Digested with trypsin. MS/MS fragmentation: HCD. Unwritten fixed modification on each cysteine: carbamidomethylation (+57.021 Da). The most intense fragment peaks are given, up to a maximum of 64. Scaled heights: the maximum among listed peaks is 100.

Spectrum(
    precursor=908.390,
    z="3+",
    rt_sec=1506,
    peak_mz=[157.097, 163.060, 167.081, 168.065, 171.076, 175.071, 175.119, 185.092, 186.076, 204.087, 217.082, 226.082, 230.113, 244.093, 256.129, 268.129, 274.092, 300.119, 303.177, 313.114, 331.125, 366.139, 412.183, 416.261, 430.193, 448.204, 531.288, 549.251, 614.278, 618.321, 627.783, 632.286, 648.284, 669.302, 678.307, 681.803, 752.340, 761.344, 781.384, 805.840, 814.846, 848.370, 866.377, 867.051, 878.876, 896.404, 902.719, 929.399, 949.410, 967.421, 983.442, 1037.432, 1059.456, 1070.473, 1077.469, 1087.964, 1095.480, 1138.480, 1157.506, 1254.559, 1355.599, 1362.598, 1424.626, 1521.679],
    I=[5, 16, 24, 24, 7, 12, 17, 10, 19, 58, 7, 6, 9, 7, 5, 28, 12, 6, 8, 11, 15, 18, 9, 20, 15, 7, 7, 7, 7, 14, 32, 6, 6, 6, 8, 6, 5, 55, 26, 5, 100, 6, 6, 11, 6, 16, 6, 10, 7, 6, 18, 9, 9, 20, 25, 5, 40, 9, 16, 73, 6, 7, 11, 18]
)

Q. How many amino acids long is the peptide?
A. Number of residues: 25.

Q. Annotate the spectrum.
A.
- int(PS-CO), 157.10
- int(PS-H2O), 167.08
- b2, 175.07
- y1, 175.12
- int(PS), 185.09
- int(SE), 217.08
- int(TQ), 230.11
- b3-H2O, 244.09
- y2, 303.18
- b4-H2O, 331.13
- y3, 416.26
- b5-H2O, 430.19
- b5, 448.20
- y4, 531.29
- b6, 549.25
- y5, 618.32
- y11^2, 627.78
- b7-H2O, 632.29
- y12-H2O^2, 669.30
- y12^2, 678.31
- y6, 781.38
- y14-H2O^2, 805.84
- y14^2, 814.85
- b9-H2O, 848.37
- b9, 866.38
- y15^2, 878.88
- y7, 896.40
- precursor-NH3^3, 902.72
- y16^2, 929.40
- b10-H2O, 949.41
- b10, 967.42
- y8, 983.44
- y18^2, 1037.43
- y9, 1070.47
- b11-H2O, 1077.47
- y19^2, 1087.96
- b11, 1095.48
- y20^2, 1138.48
- y10, 1157.51
- y11, 1254.56
- y12, 1355.60

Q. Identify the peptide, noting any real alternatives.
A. SSSSVTTSETQP(+15.99)CTPSSSDYSDLQR, 90%

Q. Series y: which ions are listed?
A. y1, y2, y3, y4, y5, y6, y7, y8, y9, y10, y11, y12, y14, y15, y16, y18, y19 and y20.